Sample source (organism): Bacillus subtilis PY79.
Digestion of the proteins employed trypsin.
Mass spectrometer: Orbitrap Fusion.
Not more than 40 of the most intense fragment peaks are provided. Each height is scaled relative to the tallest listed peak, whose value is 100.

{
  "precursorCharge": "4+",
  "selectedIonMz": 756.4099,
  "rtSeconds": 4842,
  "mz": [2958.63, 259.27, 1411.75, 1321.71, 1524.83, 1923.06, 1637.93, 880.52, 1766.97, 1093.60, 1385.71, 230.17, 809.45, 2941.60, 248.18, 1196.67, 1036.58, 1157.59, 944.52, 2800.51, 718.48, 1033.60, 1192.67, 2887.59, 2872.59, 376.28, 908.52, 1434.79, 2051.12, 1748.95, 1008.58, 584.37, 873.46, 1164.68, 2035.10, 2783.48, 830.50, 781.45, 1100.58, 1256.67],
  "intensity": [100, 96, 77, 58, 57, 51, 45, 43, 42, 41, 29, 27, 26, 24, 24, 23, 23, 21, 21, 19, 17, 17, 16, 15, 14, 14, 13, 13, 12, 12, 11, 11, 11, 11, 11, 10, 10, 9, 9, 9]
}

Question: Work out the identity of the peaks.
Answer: y1 at 376.28 | y4 at 718.48 | y6 at 1033.60 | y7 at 1196.67 | y9 at 1411.75 | y10 at 1524.83 | y11 at 1637.93 | y12 at 1766.97 | y14 at 1923.06 | y15 at 2051.12 | b7 at 1100.58 | b8 at 1157.59 | b9 at 1256.67 | b10 at 1385.71 | y5-NH3 at 830.50 | y12-H2O at 1748.95 | b5-CH4SO at 809.45 | b6-CH4SO at 908.52 | b7-CH4SO at 1036.58 | b8-CH4SO at 1093.60 | b9-CH4SO at 1192.67 | b10-CH4SO at 1321.71 | b11-CH4SO at 1434.79 | a3 at 584.37 | cleaved tag at 230.17

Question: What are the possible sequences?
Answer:
  (+229.16)-RPEM(+15.99)NVQGVELLSQYWESVRK(+229.16)	99%